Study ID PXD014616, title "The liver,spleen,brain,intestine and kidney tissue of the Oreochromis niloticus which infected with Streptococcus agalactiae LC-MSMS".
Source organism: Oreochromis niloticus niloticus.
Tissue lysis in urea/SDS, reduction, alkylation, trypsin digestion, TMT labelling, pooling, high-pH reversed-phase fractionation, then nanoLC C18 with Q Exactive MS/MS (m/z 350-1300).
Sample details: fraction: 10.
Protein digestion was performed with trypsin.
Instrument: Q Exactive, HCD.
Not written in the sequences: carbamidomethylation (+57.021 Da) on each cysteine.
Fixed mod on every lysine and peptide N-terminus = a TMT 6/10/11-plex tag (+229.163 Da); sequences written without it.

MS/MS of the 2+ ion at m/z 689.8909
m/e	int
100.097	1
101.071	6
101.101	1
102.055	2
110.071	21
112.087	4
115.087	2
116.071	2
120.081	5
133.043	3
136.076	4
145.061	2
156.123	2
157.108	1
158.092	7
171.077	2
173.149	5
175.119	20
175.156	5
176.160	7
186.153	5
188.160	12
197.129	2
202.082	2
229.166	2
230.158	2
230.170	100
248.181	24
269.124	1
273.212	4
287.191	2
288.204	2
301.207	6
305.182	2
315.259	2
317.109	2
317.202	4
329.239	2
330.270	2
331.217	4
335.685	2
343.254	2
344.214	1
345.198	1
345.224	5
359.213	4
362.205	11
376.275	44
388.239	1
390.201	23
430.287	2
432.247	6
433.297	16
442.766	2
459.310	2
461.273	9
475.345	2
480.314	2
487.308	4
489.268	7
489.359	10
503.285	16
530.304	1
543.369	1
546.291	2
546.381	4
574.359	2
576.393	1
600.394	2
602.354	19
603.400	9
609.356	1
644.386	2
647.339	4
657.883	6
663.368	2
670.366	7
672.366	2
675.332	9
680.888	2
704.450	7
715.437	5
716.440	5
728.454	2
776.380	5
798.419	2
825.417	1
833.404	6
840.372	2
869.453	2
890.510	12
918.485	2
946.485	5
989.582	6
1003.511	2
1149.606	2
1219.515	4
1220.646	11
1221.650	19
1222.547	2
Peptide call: CVGETGIGK (weak) / CVGETGLGK (weak)
Measured neutral mass: 1377.767 Da
Fragment ions, assuming the first: 376.28 (y1 +K); 433.30 (y2 +G); 546.38 (y3 +I); 603.40 (y4 +G); 704.45 (y5 +T); 890.51 (y7 +GE); 989.58 (y8 +V); 390.20 (b1 +C); 489.27 (b2 +V); 546.29 (b3 +G); 675.33 (b4 +E); 776.38 (b5 +T); 833.40 (b6 +G); 946.49 (b7 +I); 1003.51 (b8 +G); 344.21 (y5-17^2); 362.21 (a1); 461.27 (a2); 647.34 (a4); 918.49 (a7); 680.89 (precursor-18^2); 102.06 (imm. E); 133.04 (imm. C(cam)); 230.17 (cleaved tag)